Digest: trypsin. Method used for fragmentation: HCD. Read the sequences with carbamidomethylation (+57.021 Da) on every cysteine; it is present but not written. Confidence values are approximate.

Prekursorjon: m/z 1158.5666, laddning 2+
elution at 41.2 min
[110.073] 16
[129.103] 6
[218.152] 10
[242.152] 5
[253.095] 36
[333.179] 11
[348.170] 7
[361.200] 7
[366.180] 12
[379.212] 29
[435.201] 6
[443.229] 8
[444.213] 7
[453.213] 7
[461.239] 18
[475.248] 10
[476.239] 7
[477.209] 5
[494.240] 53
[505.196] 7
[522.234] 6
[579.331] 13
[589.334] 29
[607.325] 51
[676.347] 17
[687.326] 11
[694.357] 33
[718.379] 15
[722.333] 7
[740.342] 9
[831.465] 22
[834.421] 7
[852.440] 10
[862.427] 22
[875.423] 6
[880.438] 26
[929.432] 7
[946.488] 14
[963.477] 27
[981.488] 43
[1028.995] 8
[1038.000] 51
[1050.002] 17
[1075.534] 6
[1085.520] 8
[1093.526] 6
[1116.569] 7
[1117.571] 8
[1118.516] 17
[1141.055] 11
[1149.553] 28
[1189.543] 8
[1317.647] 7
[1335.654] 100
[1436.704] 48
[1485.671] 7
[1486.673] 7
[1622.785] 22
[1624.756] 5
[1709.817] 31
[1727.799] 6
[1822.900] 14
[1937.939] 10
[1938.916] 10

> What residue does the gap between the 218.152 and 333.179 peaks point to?
With a residue mass of 115.027, aspartate (D) matches the gap of 115.027.

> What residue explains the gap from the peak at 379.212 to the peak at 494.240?
For a gap of 115.028, the match is aspartate (D), with residue mass 115.027.

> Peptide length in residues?
It contains 19 residues.

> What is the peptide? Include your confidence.
LQHDLSWTPYEDIEKQDAK
Est. probability: 99%
Alternative assignments: none found

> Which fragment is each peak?
imm(H) at 110.073, y1-H2O at 129.103, y2 at 218.152, b2 at 242.152, int HD at 253.095, y3 at 333.179, b3-H2O at 361.200, int HDL at 366.180, b3 at 379.212, y4-H2O at 443.229, y4-NH3 at 444.213, int HDLS at 453.213, y4 at 461.239, b4-NH3 at 477.209, b4 at 494.240, int PYED at 505.196, a5 at 579.331, y5 at 589.334, b5 at 607.325, b6-H2O at 676.347, b6 at 694.357, y6 at 718.379, y7 at 831.465, a7 at 852.440, b7-H2O at 862.427, b7 at 880.438, y8 at 946.488, b8-H2O at 963.477, b8 at 981.488, y17-H2O 2+ at 1028.995, y17 2+ at 1038.000, b17 2+ at 1050.002, y9 at 1075.534, b18 2+ at 1085.520, y11-H2O at 1317.647, y11 at 1335.654, y12 at 1436.704, b12 at 1485.671, b12 isotope at 1486.673, y13 at 1622.785, y14 at 1709.817, b14 at 1727.799, y15 at 1822.900, y16 at 1937.939

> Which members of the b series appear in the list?
b2, b3, b4, b5, b6, b7, b8, b12, b14, b17 and b18.

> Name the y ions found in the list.
y2, y3, y4, y5, y6, y7, y8, y9, y11, y12, y13, y14, y15, y16 and y17.